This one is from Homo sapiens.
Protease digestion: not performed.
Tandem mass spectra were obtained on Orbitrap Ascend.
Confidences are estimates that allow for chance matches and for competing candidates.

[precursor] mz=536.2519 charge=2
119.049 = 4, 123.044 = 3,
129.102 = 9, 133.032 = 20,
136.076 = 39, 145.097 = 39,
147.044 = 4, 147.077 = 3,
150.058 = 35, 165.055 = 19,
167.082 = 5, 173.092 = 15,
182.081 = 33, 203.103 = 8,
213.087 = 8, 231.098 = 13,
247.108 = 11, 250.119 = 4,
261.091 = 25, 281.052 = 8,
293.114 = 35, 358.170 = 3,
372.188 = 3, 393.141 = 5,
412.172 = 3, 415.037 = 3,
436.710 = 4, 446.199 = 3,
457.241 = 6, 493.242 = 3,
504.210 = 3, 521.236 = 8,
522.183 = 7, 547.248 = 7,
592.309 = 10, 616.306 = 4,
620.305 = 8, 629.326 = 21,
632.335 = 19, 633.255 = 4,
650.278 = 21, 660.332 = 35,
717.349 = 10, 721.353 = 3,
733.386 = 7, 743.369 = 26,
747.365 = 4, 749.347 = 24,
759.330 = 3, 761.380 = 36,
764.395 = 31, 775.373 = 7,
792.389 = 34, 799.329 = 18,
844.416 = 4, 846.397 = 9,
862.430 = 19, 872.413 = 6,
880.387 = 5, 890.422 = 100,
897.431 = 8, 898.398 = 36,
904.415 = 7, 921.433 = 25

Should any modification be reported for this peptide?
No modifications to list.

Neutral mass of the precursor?
The calculation (m/z − 1.00728) × 2 returns 1070.489 Da.

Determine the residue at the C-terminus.
Tyrosine, i.e. Y.

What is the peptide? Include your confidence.
SSDRTITEY, 0.99

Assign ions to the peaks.
b8 890.422 | Imm-Y 136.076 | b7 761.380 | y2-H2O 293.114 | b6 660.332 | y1 182.081 | y6-H2O 764.395 | b7-H2O 743.369 | a6 632.335 | a8 862.430 | internal TE 231.098 | y7 897.431 | internal TE-H2O 213.087 | internal TE-CO 203.103 | b5 547.248 | a7 733.386 | b8-H2O 872.413 | b8-H2O++ 436.710 | b7-H2O++ 372.188 | b4 446.199 | y3 412.172 | a2 147.077

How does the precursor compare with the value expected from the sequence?
The error is +1.1 ppm relative to the theoretical m/z of 536.2513.

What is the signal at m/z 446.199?
The peak at m/z 446.199 comes from b4, that is, the first 4 residues (SSDR), charge 1+.

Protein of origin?
Glycogen phosphorylase, brain form (PYGB, P11216), residues 813 to 821.

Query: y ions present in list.
y1, y3 and y7.